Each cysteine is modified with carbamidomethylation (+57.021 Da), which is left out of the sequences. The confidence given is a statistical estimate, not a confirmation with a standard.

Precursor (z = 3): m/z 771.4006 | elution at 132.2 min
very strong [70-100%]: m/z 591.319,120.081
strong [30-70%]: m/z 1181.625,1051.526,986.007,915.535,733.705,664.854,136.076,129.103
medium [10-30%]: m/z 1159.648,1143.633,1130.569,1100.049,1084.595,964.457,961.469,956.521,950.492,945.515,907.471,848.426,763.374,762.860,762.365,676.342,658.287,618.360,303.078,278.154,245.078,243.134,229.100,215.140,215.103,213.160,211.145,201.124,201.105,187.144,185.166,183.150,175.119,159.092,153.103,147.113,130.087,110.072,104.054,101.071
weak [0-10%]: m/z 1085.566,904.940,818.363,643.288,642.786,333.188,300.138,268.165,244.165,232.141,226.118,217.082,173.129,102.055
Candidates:
  LPMASSMEHGKDLPSVQLLMK	0.99
PTMs: none
Theoretical neutral mass: 2311.1738 Da
Matched intensity: 36%
Cleavages seen: 11 of 20
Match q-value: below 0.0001
From protein: Spectrin beta chain, non-erythrocytic 2 (SPTBN2, O15020)
Protein positions: 1508-1528
Taxon: Homo sapiens
Precursor neutral mass: 2311.180 Da
Residues the ladder does not order: S5-K11, P14-Q17
Identified fragments: 101.07 Q immonium, 102.06 E immonium, 104.05 M immonium, 110.07 H immonium, 129.10 y1-H2O, 130.09 y1-NH3, 147.11 y1, 183.15 a2, 211.15 b2, 278.15 y2, 300.14 PMA internal, 642.79 b12(2+), 643.29 b12(2+) 13C, 733.71 y20(3+), 904.94 b17(2+), 915.54 y8, 950.49 y17(2+), 961.47 b18(2+), 986.01 y18(2+), 1051.53 y19(2+), 1100.05 y20(2+), 1143.63 y10

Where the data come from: Material from Homo sapiens was analysed. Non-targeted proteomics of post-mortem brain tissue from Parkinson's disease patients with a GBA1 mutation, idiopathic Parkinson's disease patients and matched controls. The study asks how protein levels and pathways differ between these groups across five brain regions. Sample details: material: brain tissue; clinical group: idiopathic Parkinson's disease. The proteins had been digested by trypsin. Fragmentation: HCD; instrument: Q Exactive HF.